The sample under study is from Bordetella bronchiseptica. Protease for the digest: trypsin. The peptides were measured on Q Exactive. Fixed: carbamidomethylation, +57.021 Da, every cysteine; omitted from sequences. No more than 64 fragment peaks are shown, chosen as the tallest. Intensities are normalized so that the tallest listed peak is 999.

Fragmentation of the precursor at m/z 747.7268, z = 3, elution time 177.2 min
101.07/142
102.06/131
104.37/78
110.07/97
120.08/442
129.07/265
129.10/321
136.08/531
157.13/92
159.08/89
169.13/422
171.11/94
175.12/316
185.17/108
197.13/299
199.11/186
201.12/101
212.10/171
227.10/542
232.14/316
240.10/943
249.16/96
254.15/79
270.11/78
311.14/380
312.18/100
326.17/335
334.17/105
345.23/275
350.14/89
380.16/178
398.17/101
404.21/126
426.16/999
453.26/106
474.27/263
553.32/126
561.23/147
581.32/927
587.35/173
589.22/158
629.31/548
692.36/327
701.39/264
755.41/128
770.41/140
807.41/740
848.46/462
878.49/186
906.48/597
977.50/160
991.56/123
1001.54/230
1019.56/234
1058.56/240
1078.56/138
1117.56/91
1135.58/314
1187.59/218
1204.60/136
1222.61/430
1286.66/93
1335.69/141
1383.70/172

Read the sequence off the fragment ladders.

Neutral mass 2240.159 Da (precursor m/z 747.7268, 3+).

With water plus a proton (19.018) as the starting point, the y ladder from the C-terminus reads:
y1 175.12: +156.10 = R
y2 232.14: +57.02 = G
y3 345.23: +113.09 = L/I
y4 474.27: +129.04 = E
y5 587.35: +113.08 = L/I
y6 701.39: +114.04 = N
y7 848.46: +147.07 = F
y8 977.50: +129.04 = E
y9 1078.56: +101.06 = T
y10 1135.58: +57.02 = G
y11 1222.61: +87.03 = S
y12 1335.69: +113.08 = L/I
The last y ion falls 905.48 short of MH+, which corresponds to a stretch that the mass alone does not identify

b ladder from the N-terminus, baseline proton = 1.007:
b? 453.26: +452.25 = a stretch that the mass alone does not identify
b? 581.32: +128.06 = Q
b? 807.41: +226.09 = possibly E + P
b? 906.48: +99.07 = V
b? 1019.56: +113.08 = L/I

What the steps support is [gap 452.25]Q[gap 226.09]VLSGTEFNLELGR; they leave the rest open. Read L as L or I.

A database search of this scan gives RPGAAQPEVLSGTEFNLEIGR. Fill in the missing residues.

Gap 452.25 -> RPGAA (452.250)
Gap 226.09 -> PE (226.095)
The whole peptide comes to 2240.155 Da, against 2240.159 measured.

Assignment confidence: 99%
Marked peaks:
101.07 immonium Q
102.06 immonium E
120.08 immonium F
129.07 int GA
159.08 int GT
171.11 int IG
175.12 y1
199.11 int PE-CO
201.12 int LS
227.10 int PE
232.14 y2
326.17 int PEV
345.23 y3
404.21 b8²⁺
453.26 b5
474.27 y4
553.32 a6
581.32 b6
587.35 y5
701.39 y6
807.41 b8
848.46 y7
878.49 a9
906.48 b9
977.50 y8
991.56 a10
1019.56 b10
1078.56 y9
1117.56 y10-H2O
1135.58 y10
1204.60 y11-H2O
1222.61 y11
1335.69 y12